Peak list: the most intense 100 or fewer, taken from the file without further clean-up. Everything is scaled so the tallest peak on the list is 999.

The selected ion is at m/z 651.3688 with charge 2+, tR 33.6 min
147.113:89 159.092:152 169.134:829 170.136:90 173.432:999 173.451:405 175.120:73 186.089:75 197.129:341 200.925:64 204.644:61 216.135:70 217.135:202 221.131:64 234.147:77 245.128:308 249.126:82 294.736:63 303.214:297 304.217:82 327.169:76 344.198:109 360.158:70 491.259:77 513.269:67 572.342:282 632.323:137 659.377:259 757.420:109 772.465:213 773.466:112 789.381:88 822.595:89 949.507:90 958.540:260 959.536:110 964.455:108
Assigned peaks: b2 245.128; y5 572.342; y8 958.540; y6 659.377; y7 772.465; a2 217.135; imm. W 159.092; y7 isotope 773.466; y8 isotope 959.536; b3 344.198; y1 147.113; int(PTQ) 327.169
Peptide matches: {"FPVWLSPTQVK": "99%"}
PTMs: none
Calculated monoisotopic mass: 1300.7180 Da
Precursor error: +3.9 ppm
Explained intensity: 33%
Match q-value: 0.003
From protein: Threonine--tRNA ligase (thrS, Q189B8)
Position in protein: 531-541
Organism: Clostridioides difficile
Order taken from the database: F1-P2, P7-V10

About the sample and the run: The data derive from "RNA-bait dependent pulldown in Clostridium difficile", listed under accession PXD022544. This sample is of Clostridioides difficile 630 origin. Protease used: trypsin. These are HCD spectra acquired on Orbitrap Fusion.